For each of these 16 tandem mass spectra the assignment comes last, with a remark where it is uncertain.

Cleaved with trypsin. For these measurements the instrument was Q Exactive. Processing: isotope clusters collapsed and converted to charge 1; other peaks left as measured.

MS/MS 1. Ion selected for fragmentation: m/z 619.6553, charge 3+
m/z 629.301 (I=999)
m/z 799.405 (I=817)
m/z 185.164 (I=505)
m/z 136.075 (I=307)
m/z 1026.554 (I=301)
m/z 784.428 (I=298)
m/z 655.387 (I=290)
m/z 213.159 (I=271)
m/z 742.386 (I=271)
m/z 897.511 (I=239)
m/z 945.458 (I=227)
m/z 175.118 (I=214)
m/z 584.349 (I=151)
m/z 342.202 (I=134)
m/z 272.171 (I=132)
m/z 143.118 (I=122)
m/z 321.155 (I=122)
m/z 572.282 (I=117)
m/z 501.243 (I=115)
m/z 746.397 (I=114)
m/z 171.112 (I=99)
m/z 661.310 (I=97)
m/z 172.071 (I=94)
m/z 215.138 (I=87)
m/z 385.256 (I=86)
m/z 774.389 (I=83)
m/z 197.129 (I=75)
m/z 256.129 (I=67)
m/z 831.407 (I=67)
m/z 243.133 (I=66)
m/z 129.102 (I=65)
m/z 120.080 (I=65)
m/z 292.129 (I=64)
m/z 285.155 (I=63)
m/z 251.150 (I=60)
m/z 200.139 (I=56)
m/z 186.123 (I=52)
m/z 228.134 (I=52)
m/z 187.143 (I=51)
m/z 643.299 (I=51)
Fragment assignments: imm(Y) at 136.075; int(IG-28) at 143.118; int(IG) at 171.112; int(GN) at 172.071; y1 at 175.118; int(TI-28) at 187.143; int(TI-18) at 197.129; int(NL-28) at 200.139; int(TI) at 215.138; int(NL) at 228.134; int(IGN) at 285.155; int(GAY) at 292.129; y2-17 at 321.155; y3 at 501.243; y4 at 572.282; y5 at 629.301; b6-18 at 643.299; b6 at 661.310; y6 at 742.386; a7 at 746.397; b7 at 774.389; y7 at 799.405; b8 at 831.407; b9 at 945.458
Match: ATSK(+57.02)DTIGNLGLGAYYR 65%

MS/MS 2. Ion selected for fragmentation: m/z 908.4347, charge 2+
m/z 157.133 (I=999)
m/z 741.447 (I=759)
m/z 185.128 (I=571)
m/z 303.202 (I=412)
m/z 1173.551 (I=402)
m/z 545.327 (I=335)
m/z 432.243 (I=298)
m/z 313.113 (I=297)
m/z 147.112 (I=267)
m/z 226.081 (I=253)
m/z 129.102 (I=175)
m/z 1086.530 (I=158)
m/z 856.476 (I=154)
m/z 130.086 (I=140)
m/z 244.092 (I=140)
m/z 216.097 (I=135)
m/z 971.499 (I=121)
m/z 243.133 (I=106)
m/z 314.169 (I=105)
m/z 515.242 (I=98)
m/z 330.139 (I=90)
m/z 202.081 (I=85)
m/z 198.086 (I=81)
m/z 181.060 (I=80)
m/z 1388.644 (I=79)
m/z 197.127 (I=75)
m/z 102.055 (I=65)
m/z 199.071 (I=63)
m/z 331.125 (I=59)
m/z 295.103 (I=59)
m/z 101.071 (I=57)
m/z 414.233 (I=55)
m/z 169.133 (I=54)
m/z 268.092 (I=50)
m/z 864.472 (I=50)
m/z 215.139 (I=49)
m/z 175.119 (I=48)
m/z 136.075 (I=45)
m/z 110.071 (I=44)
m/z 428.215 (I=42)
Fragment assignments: imm(Q) at 101.071; imm(E) at 102.055; y1-18 at 129.102; y1-17 at 130.086; y1 at 147.112; a2 at 157.133; int(PV-28) at 169.133; b2 at 185.128; int(PV) at 197.127; int(SQ-18) at 198.086; int(NS) at 202.081; int(IE-28) at 215.139; int(SQ) at 216.097; int(EN-18) at 226.081; int(IE) at 243.133; int(EN) at 244.092; y3 at 303.202; int(ENS-18) at 313.113; b3 at 314.169; int(NSQ) at 330.139; int(ENS) at 331.125; y4-18 at 414.233; b4 at 428.215; y4 at 432.243; b5 at 515.242; y5 at 545.327; y7 at 741.447; y8 at 856.476; y9 at 971.499; y10 at 1086.530; y11 at 1173.551; y13 at 1388.644
Match: AIENSQSDN(+0.98)DPVLEGVK 99%
Share of listed intensity explained: 94%
Bond coverage: 13 of 16

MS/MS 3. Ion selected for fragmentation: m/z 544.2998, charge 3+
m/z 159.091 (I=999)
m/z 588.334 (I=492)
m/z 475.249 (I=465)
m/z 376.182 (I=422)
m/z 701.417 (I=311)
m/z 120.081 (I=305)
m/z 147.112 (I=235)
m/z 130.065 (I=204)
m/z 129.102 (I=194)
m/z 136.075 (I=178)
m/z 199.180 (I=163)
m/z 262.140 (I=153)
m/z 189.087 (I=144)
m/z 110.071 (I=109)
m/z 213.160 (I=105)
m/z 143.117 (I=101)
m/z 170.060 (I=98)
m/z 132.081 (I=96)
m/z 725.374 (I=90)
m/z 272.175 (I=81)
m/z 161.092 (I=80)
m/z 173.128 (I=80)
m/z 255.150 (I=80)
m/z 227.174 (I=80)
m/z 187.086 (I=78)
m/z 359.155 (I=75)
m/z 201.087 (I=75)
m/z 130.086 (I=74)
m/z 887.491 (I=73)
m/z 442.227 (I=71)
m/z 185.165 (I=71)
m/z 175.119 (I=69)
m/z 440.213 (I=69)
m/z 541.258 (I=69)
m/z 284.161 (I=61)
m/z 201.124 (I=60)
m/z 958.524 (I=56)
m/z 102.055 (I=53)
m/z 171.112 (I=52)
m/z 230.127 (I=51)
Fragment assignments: imm(E) at 102.055; y1-18 at 129.102; y1-17 at 130.086; int(GL-28) at 143.117; y1 at 147.112; imm(W) at 159.091; a2 at 161.092; int(GL) at 171.112; int(SI-28) at 173.128; int(IV-28) at 185.165; b2 at 189.087; int(LI-28) at 199.180; int(AE) at 201.087; int(SI) at 201.124; int(IV) at 213.160; int(LI) at 227.174; y2 at 262.140; b3-18 at 284.161; y3-17 at 359.155; y3 at 376.182; int(IVND) at 442.227; y4 at 475.249; b6-18 at 541.258; y5 at 588.334; y6 at 701.417; b8-18 at 725.374; y7 at 887.491; y8 at 958.524
Match: TSIAEGLAWLIVNDK as its M+1 isotope 99%
Share of listed intensity explained: 78%
Bond coverage: 9 of 14

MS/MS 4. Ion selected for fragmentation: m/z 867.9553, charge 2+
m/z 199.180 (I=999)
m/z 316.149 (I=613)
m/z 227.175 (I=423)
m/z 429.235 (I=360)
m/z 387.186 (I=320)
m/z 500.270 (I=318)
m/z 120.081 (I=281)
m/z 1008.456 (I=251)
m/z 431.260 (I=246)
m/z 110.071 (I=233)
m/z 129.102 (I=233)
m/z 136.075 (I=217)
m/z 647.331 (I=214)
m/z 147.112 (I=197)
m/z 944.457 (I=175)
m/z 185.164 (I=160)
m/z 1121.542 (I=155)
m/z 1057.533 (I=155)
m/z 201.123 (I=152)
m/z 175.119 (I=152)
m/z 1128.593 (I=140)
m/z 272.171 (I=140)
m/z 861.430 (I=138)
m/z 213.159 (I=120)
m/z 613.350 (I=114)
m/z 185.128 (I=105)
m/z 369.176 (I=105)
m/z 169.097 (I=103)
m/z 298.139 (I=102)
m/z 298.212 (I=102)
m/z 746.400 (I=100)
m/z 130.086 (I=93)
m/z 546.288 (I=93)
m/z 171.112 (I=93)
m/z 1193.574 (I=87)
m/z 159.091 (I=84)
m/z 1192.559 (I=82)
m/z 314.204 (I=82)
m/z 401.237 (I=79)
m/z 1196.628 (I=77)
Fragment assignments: y1-18 at 129.102; y1-17 at 130.086; y1 at 147.112; int(GL) at 171.112; int(LA) at 185.128; a2 at 199.180; int(IS) at 201.123; b2 at 227.175; int(ISD-18) at 298.139; int(LAI) at 298.212; b3 at 314.204; int(ISD) at 316.149; int(SDLA) at 387.186; a4 at 401.237; b4 at 429.235; y4 at 431.260; y5 at 546.288; b6 at 613.350; y6 at 647.331; y7 at 746.400; y8 at 861.430; y9-64 at 944.457; y9 at 1008.456; y10 at 1121.542
Match: IISDLAIM(+15.99)DVTDNGLK as its M+1 isotope 98%
Share of listed intensity explained: 69%
Bond coverage: 11 of 15

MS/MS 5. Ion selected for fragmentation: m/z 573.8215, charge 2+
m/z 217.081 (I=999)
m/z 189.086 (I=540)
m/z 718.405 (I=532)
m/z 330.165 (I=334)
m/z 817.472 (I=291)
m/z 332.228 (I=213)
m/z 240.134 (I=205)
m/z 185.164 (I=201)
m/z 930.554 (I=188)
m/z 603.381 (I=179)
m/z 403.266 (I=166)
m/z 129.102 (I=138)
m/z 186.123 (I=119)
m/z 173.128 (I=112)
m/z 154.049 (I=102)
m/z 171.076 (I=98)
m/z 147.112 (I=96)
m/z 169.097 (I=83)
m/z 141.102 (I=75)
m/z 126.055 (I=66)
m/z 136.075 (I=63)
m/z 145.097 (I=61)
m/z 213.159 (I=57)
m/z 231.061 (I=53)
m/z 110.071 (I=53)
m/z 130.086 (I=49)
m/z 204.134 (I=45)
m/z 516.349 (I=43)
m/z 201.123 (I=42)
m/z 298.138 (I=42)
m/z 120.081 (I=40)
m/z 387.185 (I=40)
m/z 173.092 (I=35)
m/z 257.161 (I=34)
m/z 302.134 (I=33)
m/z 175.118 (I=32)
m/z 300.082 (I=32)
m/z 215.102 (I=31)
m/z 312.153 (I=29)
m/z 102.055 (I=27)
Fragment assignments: imm(E) at 102.055; y1-18 at 129.102; y1-17 at 130.086; y1 at 147.112; int(SI-28) at 173.128; int(LV-28) at 185.164; a2 at 189.086; int(SI) at 201.123; int(LV) at 213.159; int(VD) at 215.102; b2 at 217.081; int(AK(+57.02)) at 257.161; int(VDS) at 302.134; b3-18 at 312.153; b3 at 330.165; y2 at 332.228; int(DSIA) at 387.185; y3 at 403.266; y4 at 516.349; y5 at 603.381; y6 at 718.405; y7 at 817.472; y8 at 930.554
Match: SELVDSIAK(+57.02)K 75%

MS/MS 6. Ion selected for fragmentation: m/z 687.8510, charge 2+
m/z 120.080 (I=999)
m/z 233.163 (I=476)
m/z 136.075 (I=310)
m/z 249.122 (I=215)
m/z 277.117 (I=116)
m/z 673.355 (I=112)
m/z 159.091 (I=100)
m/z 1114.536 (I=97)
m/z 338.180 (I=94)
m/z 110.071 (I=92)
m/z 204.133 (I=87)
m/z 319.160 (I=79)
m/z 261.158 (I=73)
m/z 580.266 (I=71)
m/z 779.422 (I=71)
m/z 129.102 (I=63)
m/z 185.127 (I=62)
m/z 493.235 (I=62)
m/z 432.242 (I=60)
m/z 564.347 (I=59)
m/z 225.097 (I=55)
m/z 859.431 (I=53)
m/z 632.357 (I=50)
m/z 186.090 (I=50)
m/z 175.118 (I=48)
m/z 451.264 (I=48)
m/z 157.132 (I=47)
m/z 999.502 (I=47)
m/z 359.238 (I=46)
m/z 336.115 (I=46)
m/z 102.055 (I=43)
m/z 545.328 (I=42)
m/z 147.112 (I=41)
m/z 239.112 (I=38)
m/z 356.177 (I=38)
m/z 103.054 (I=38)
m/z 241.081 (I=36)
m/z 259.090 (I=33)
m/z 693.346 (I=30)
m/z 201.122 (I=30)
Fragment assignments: imm(F) at 120.080; y1-18 at 129.102; imm(Y) at 136.075; y1 at 147.112; int(SL) at 201.122; y2 at 204.133; a2 at 233.163; b2 at 261.158; y3 at 319.160; int(N(+0.98)GY) at 336.115; y4 at 432.242; y5 at 545.328; y6 at 632.357; y7 at 779.422; y9 at 999.502; y10 at 1114.536
Match: FIN(+0.98)GYFSLLDGK 99%
Share of listed intensity explained: 62%
Bond coverage: 9 of 11

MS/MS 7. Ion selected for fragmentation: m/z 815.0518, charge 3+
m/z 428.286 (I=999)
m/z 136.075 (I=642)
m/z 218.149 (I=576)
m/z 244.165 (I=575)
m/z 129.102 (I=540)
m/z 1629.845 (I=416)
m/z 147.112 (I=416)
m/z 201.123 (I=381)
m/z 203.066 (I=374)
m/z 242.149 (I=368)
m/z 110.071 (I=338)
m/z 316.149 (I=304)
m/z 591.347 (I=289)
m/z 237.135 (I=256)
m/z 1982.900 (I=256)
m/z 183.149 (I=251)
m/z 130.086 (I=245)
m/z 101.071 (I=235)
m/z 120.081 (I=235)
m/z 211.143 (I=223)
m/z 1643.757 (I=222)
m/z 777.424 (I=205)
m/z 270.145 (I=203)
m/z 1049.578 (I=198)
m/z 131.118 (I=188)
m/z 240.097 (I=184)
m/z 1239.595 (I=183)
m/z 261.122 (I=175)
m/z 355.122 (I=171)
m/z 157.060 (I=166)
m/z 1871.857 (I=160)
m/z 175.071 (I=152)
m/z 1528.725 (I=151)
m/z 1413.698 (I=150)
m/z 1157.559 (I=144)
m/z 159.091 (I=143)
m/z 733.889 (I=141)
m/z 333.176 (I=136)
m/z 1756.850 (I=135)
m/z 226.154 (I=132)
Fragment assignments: imm(Q) at 101.071; y1-18 at 129.102; y1-17 at 130.086; imm(Y) at 136.075; y1 at 147.112; imm(W) at 159.091; a2 at 175.071; int(PI-28) at 183.149; y2-17 at 201.123; b2 at 203.066; int(PI) at 211.143; y2 at 218.149; int(LQ) at 242.149; int(YP) at 261.122; b3 at 316.149; y4 at 428.286; y5 at 591.347; y6 at 777.424; y8 at 1049.578; y11 at 1413.698; y12 at 1528.725; y13 at 1643.757; y14 at 1756.850; y15 at 1871.857; y16-17 at 1982.900
Match: SDLQQDLDDSNYSK(+57.02)WYPIAK 75%

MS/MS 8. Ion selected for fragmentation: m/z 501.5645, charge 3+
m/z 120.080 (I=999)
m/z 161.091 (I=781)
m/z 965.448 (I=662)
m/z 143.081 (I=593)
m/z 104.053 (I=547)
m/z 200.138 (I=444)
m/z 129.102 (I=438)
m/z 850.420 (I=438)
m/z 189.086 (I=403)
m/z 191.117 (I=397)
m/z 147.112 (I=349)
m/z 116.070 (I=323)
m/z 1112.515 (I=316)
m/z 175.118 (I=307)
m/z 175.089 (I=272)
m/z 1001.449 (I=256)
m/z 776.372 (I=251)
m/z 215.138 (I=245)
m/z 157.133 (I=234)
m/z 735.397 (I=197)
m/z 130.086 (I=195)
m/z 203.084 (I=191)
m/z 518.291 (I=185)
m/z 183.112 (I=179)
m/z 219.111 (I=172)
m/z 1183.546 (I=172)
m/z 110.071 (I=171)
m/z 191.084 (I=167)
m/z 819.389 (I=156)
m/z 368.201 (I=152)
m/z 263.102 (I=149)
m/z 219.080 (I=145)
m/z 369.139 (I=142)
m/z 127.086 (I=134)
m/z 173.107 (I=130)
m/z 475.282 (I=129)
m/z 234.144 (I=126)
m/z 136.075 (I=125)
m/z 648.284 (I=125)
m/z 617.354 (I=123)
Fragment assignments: imm(M) at 104.053; imm(F) at 120.080; y1-18 at 129.102; y1-17 at 130.086; y1 at 147.112; a2 at 161.091; int(MA-28) at 175.089; b2 at 189.086; int(SM-28) at 191.084; int(AF-28) at 191.117; int(MA) at 203.084; int(SM) at 219.080; int(AF) at 219.111; y2 at 234.144; int(FD) at 263.102; y7^2 at 368.201; y7 at 735.397; y8 at 850.420; y9 at 965.448; y10 at 1112.515; y11 at 1183.546
Match: TSMAFDDGSK(+57.02)ATSK 70%

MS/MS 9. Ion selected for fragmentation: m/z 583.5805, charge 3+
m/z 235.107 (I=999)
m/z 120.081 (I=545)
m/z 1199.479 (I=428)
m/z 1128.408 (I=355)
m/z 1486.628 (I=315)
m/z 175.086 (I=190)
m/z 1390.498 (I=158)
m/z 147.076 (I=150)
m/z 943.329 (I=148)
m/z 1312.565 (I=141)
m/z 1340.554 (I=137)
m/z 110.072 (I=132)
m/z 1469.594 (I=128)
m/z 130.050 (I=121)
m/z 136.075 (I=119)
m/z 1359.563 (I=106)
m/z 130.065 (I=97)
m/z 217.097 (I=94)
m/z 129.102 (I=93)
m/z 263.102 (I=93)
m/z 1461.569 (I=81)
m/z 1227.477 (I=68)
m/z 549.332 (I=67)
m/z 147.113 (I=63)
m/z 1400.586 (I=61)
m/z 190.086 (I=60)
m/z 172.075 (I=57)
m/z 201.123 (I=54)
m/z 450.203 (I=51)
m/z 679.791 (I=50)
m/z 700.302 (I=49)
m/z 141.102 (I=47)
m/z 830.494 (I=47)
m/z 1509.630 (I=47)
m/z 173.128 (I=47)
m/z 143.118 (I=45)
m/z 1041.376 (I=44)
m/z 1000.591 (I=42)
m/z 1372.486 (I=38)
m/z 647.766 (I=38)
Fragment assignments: imm(H) at 110.072; imm(F) at 120.081; y1-17 at 130.050; imm(Y) at 136.075; y1 at 147.076; int(SI-28) at 173.128; int(SI) at 201.123; a2 at 235.107; b2 at 263.102; y12^2 at 700.302; y10 at 1199.479; y11 at 1312.565; b12-18 at 1372.486; b12 at 1390.498; y13-17 at 1469.594; y13 at 1486.628
Match: DFSSIMAHYDANVLQ + a calcium ion in place of two protons (+37.947 Da) (site open) 40%

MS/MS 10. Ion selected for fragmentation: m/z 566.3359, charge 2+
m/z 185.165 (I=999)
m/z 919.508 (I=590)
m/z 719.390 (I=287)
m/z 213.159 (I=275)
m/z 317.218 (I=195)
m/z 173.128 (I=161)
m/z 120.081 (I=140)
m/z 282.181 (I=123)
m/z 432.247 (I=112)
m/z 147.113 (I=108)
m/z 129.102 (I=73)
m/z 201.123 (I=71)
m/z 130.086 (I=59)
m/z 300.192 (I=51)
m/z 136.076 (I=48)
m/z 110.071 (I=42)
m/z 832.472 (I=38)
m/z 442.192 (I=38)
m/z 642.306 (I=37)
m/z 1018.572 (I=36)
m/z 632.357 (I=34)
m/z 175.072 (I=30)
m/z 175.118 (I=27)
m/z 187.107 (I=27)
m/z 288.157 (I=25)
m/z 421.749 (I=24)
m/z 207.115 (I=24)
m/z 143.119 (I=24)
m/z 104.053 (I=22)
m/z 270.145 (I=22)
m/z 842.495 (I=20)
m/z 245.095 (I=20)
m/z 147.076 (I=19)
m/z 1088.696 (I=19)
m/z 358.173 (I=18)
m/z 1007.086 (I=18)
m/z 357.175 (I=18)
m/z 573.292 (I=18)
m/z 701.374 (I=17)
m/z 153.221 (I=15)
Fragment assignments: y1-18 at 129.102; y1-17 at 130.086; int(SS-28) at 147.076; y1 at 147.113; int(SI-28) at 173.128; int(SS) at 175.072; a2 at 185.165; int(VS) at 187.107; int(SI) at 201.123; b2 at 213.159; int(SIS-18) at 270.145; b3-18 at 282.181; int(SIS) at 288.157; b3 at 300.192; y3 at 317.218; y4 at 432.247; y6 at 632.357; y7-18 at 701.374; y7 at 719.390; y8 at 832.472; y9 at 919.508; y10 at 1018.572
Match: IVSISSIN(+0.98)GLK 99%
Share of listed intensity explained: 85%
Bond coverage: 8 of 10

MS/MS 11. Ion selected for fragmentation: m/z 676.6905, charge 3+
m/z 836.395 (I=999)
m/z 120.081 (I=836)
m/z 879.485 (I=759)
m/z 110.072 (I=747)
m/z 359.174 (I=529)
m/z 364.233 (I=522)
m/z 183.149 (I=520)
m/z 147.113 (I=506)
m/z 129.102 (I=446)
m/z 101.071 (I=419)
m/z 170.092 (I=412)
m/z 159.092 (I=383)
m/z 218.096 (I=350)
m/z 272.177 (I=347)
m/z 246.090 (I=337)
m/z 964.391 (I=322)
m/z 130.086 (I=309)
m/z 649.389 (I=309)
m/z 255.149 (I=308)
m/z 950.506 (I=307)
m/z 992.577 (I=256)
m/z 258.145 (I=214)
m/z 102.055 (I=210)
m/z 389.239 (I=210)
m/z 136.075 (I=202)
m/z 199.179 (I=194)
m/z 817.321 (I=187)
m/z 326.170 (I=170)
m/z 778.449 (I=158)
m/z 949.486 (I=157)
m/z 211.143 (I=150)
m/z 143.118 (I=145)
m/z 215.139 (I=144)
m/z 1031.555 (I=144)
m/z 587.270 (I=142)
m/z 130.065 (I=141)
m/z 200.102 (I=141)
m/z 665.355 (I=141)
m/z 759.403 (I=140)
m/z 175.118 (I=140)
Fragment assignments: imm(Q) at 101.071; imm(E) at 102.055; imm(H) at 110.072; imm(F) at 120.081; y1-18 at 129.102; y1-17 at 130.086; y1 at 147.113; a2 at 199.179; int(QA) at 200.102; y2-18 at 258.145; b3 at 364.233; y3 at 389.239; y5 at 649.389; y6 at 778.449; b7 at 836.395; y7 at 879.485; b8 at 949.486; y8 at 950.506
Match: LLHPMDELQATEFLLEK as its M+1 isotope 99%
Share of listed intensity explained: 57%
Bond coverage: 9 of 16

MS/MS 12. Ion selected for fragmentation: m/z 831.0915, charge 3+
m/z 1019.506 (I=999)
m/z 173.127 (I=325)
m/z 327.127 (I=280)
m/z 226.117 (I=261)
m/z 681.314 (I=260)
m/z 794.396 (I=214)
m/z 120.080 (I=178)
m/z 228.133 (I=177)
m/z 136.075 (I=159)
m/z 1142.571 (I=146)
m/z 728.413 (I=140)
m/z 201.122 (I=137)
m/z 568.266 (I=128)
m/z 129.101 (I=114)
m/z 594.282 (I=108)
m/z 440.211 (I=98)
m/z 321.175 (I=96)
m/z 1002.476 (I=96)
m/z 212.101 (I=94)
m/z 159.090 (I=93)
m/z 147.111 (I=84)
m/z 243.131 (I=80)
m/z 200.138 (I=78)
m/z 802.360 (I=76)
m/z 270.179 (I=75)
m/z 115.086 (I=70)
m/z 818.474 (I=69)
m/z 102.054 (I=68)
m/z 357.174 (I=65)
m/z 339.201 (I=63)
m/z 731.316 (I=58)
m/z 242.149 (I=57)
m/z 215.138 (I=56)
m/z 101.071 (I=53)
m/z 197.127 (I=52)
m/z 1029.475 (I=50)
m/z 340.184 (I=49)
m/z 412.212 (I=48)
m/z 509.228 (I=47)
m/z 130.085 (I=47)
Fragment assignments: imm(Q) at 101.071; imm(E) at 102.054; y1-18 at 129.101; y1-17 at 130.085; imm(Y) at 136.075; y1 at 147.111; imm(W) at 159.090; a2 at 173.127; int(LN-28) at 200.138; b2 at 201.122; int(PN) at 212.101; int(LE-28) at 215.138; int(PQ) at 226.117; int(LN) at 228.133; int(IQ) at 242.149; int(LE) at 243.131; a3 at 270.179; y3 at 321.175; int(PND) at 327.127; int(PQI) at 339.201; int(LEP) at 340.184; int(DIQ) at 357.174; b4 at 412.212; int(LPND) at 440.211; b5-18 at 509.228; int(PNDIQ) at 568.266; y5 at 594.282; y6 at 681.314; y7 at 794.396; b9 at 1002.476; y9 at 1019.506
Match: SLPNDIQYALNLEPQISSWSSK as its M+1 isotope 90%
Share of listed intensity explained: 84%
Bond coverage: 9 of 21

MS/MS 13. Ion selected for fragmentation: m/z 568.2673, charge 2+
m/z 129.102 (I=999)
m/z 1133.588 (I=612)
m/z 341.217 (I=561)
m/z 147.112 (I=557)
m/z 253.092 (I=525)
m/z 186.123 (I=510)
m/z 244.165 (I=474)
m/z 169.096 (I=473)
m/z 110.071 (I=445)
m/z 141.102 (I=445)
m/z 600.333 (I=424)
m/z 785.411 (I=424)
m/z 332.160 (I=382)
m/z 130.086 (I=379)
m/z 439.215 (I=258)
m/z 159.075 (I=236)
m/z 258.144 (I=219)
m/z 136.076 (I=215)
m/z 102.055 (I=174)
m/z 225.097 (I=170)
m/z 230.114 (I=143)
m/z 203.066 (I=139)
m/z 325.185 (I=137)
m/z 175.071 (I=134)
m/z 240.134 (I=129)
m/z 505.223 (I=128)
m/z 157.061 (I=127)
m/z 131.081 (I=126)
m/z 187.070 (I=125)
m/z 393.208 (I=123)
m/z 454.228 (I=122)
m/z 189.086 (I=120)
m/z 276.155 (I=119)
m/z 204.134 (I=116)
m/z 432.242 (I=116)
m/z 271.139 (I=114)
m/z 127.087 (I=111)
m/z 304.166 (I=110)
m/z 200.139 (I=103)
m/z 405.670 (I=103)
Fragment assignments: y1-18 at 129.102; y1-17 at 130.086; a2 at 131.081; y1 at 147.112; b2 at 159.075; y2-18 at 186.123; y2 at 204.134; y5 at 505.223
Match: TGSATNVADN(+0.98)GK 50%

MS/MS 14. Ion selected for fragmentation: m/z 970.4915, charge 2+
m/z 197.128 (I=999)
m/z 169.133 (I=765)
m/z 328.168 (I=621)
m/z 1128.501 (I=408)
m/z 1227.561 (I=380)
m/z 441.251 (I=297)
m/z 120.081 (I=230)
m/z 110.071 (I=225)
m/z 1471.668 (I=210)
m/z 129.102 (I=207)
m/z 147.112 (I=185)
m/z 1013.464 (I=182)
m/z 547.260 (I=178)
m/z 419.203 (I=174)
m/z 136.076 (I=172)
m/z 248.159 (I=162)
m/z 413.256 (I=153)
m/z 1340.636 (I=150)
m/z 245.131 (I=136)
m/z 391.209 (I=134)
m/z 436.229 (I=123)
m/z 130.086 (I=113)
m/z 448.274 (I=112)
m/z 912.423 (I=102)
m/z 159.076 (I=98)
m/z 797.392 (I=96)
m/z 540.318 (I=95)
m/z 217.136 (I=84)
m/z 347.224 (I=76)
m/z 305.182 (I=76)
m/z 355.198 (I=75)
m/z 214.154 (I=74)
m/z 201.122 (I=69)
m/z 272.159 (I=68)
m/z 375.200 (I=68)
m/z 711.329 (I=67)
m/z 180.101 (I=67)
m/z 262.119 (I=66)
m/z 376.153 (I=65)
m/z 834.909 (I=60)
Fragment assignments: imm(F) at 120.081; y1-18 at 129.102; y1-17 at 130.086; y1 at 147.112; b2 at 159.076; y2 at 248.159; b3 at 272.159; int(PVM) at 328.168; y3 at 347.224; int(IPVM) at 441.251; y4 at 448.274; int(PVMLV) at 540.318; y7 at 797.392; y8 at 912.423; y9 at 1013.464; y10 at 1128.501; y11 at 1227.561; y12 at 1340.636; y13 at 1471.668
Match: TGIPVMLVDTDSFDTVTK as its M+1 isotope 99%
Share of listed intensity explained: 50%
Bond coverage: 13 of 17

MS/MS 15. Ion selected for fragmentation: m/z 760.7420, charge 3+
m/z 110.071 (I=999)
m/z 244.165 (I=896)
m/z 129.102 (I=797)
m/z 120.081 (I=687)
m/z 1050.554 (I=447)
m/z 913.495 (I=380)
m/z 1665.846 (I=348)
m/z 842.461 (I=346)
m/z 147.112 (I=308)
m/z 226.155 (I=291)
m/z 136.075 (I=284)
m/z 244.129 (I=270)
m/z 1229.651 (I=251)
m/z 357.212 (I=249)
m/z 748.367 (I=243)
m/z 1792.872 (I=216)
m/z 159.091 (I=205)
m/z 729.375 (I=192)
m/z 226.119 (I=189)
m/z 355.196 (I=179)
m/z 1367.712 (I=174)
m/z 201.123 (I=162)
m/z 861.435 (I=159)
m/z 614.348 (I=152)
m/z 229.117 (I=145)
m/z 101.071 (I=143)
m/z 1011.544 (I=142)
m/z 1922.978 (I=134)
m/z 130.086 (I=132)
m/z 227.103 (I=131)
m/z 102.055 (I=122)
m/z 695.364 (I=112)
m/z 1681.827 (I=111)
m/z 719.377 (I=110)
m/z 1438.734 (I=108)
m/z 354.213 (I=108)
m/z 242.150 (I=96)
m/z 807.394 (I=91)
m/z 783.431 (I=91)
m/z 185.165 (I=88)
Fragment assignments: imm(Q) at 101.071; imm(E) at 102.055; imm(H) at 110.071; imm(F) at 120.081; y1-18 at 129.102; y1-17 at 130.086; y1 at 147.112; int(DI-28) at 201.123; b2-18 at 226.119; y2-18 at 226.155; b2-17 at 227.103; int(DI) at 229.117; int(LQ) at 242.150; b2 at 244.129; y2 at 244.165; y3-18 at 354.213; y3-17 at 355.196; b3 at 357.212; y5 at 614.348; b6-17 at 695.364; b13^2 at 719.377; y6 at 729.375; b7 at 783.431; y7 at 842.461; y8 at 913.495; b9 at 1011.544; y9 at 1050.554; b11 at 1229.651; b15 at 1665.846; y15 at 1681.827; y16-17 at 1792.872; y17 at 1922.978
Match: KDILQNAIDFAHALDIEQPK as its M+1 isotope 99%
Share of listed intensity explained: 87%
Bond coverage: 12 of 19

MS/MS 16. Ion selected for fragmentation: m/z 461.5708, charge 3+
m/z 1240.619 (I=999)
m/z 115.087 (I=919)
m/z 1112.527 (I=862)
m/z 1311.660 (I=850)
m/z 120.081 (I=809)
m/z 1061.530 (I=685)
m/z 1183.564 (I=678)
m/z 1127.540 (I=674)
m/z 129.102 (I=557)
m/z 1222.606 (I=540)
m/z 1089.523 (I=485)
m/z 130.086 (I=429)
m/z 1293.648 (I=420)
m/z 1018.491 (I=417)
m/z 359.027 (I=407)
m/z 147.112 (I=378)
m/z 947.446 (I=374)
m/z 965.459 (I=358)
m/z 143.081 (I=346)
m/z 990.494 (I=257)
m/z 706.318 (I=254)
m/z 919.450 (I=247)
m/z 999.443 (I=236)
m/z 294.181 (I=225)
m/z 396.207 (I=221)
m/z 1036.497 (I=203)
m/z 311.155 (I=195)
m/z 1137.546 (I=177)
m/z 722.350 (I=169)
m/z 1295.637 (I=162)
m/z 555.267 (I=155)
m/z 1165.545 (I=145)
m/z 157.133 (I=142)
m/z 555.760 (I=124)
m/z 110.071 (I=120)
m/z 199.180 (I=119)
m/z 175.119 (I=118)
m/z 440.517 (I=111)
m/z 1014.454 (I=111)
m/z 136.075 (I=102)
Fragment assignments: a2 at 115.087; imm(F) at 120.081; y1-18 at 129.102; y1-17 at 130.086; b2 at 143.081; y1 at 147.112; y2 at 294.181; y9-18^2 at 555.267; y9-17^2 at 555.760; y8 at 1014.454; a10 at 1061.530; b10 at 1089.523; y9 at 1127.540; y10-18 at 1222.606; y10 at 1240.619; y11-18 at 1293.648; y11 at 1311.660
Match: AAIINQTIPEFK and a calcium ion in place of two protons (+37.947 Da), position not fixed by the fragments 90%